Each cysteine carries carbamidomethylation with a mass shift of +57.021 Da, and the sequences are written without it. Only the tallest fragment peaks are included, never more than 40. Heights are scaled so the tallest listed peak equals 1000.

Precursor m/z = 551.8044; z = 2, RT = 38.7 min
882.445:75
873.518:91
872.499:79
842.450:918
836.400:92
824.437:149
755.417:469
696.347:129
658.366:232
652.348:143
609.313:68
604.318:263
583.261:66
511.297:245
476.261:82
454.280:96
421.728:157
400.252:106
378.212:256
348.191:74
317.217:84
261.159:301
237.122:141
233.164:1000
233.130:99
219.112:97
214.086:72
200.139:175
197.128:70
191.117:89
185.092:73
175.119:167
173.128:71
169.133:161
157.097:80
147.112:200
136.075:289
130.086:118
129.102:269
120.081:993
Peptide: FISPFGHGLK
Chance of being right: 99%
Mods: none
Elemental formula: C54H79N13O12
Theoretical neutral mass: 1101.5971 Da
Bonds covered: 7 of 9
Protein: Septin-2 (SEPTIN2, Q15019)
Measured neutral mass: 1101.594 Da
Residues whose order the peaks leave open: F1-I2, G8-L9
Identified fragments:
882.445:75 (none)
873.518:91 (none)
872.499:79 (none)
842.450:918 (y_8)
836.400:92 (none)
824.437:149 (y_8-H2O)
755.417:469 (y_7)
696.347:129 (none)
658.366:232 (y_6)
652.348:143 (none)
609.313:68 (internal-PFGHGL)
604.318:263 (none)
583.261:66 (none)
511.297:245 (y_5)
476.261:82 (none)
454.280:96 (y_4)
421.728:157 (y_8++)
400.252:106 (none)
378.212:256 (y_7++)
348.191:74 (b_3)
317.217:84 (y_3)
261.159:301 (b_2)
237.122:141 (none)
233.164:1000 (a_2)
233.130:99 (none)
219.112:97 (none)
214.086:72 (none)
200.139:175 (none)
197.128:70 (none)
191.117:89 (none)
185.092:73 (internal-SP)
175.119:167 (none)
173.128:71 (none)
169.133:161 (none)
157.097:80 (internal-SP-CO)
147.112:200 (y_1)
136.075:289 (none)
130.086:118 (y_1-NH3)
129.102:269 (y_1-H2O)
120.081:993 (immonium F)

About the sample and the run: organism=Homo sapiens. Recorded for this sample: run type: fraction series; strain: HEK293; material: cells; dose: 1 mg peptide; fraction: 06. Tandem mass spectra were obtained by HCD.